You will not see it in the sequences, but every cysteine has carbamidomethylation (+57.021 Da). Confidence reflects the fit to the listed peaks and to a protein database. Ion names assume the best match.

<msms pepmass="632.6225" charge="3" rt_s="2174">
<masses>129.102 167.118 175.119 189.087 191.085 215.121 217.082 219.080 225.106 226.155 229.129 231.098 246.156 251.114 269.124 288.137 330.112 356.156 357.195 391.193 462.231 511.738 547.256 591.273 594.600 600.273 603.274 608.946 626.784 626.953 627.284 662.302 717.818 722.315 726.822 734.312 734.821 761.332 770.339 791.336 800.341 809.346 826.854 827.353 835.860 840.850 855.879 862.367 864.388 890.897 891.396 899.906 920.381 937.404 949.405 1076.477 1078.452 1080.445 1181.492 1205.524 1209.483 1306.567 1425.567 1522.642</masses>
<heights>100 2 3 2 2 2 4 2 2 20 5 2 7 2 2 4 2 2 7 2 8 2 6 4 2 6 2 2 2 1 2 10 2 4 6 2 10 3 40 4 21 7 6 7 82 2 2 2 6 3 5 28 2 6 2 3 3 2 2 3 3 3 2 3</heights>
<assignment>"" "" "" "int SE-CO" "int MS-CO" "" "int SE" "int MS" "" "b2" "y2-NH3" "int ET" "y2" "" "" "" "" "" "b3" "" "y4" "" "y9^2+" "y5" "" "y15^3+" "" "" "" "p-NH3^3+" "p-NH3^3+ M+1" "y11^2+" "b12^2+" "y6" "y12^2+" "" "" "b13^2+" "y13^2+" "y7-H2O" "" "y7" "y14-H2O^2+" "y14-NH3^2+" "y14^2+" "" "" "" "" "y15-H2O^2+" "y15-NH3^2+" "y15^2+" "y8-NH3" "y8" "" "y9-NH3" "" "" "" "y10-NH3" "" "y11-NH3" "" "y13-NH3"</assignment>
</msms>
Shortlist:
1) PKMSETERQSMESERA [99%]
Mods: none
Molecular formula: C74H126N24O30S2
Precursor mass error: -3.0 ppm
Intensity explained: 62%
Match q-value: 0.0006
Measured neutral mass: 1894.846 Da
Cleavage: one end was not made by the enzyme
Order not shown by the fragments: T6-E7, R15-A16

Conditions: Digestion of the proteins employed Asp-N. Fragmentation: HCD; instrument: Orbitrap Exploris 480.